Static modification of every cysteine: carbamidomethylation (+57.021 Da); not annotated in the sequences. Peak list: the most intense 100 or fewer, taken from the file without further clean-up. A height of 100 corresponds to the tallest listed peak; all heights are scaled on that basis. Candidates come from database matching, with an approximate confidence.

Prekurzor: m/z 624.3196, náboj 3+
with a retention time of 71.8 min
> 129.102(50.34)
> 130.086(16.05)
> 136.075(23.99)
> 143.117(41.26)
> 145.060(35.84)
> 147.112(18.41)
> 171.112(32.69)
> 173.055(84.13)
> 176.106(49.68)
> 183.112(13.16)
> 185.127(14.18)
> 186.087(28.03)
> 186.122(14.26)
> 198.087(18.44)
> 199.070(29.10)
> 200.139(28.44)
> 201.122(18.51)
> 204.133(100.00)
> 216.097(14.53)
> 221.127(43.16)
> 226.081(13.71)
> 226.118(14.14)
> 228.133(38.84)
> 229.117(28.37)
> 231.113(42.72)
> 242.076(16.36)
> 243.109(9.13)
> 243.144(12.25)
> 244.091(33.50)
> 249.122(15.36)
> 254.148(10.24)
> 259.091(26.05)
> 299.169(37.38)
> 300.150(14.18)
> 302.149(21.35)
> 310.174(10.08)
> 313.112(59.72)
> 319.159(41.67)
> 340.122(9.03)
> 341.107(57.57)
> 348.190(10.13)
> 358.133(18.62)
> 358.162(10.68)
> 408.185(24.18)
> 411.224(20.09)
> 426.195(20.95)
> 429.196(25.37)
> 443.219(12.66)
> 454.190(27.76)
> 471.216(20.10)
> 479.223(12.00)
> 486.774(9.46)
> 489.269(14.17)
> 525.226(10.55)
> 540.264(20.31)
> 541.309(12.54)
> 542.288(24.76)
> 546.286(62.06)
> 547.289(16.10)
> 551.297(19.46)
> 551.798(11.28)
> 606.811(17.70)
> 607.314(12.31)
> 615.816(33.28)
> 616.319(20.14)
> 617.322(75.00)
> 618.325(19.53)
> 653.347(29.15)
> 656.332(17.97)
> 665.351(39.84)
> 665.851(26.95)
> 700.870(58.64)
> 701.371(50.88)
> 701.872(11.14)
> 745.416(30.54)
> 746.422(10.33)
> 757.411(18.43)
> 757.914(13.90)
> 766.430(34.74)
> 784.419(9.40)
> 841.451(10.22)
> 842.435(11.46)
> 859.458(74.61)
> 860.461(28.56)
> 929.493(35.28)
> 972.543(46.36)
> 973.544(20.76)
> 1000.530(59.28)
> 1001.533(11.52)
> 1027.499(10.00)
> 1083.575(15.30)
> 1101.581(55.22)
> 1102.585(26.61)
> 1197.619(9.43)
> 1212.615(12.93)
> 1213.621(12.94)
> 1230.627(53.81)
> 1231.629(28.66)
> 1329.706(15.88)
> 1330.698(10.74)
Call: NLADNLLADEQKLEER [strong, 85%] or anything else [very weak, 15%]
Mass error: -3.3 ppm; Intensity explained: 14%; Cleavages seen: 4 of 15; Protein's organism: Streptococcus mutans
Ion assignments: 200.14: a2, 228.13: b2, 299.17: b3, 546.29: y4, 547.29: y4 iso1, 606.81: y10-H2O^2, 607.31: y10-H2O^2 iso1, 615.82: y10^2, 616.32: y10^2 iso1, 1212.62: y10-H2O, 1213.62: y10-H2O iso1, 1230.63: y10, 1231.63: y10 iso1

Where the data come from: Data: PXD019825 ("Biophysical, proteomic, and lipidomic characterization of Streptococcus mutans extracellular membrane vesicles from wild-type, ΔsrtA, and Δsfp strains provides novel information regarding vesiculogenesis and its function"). The sample originates from Streptococcus mutans serotype C. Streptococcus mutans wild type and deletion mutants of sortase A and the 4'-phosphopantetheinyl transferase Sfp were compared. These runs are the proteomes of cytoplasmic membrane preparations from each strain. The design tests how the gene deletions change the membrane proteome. Sample details: material: cytoplasmic membrane; medium: Terleckyj defined medium; genotype: srtA deletion. The sample was digested using trypsin. Instrument of acquisition: Q Exactive HF.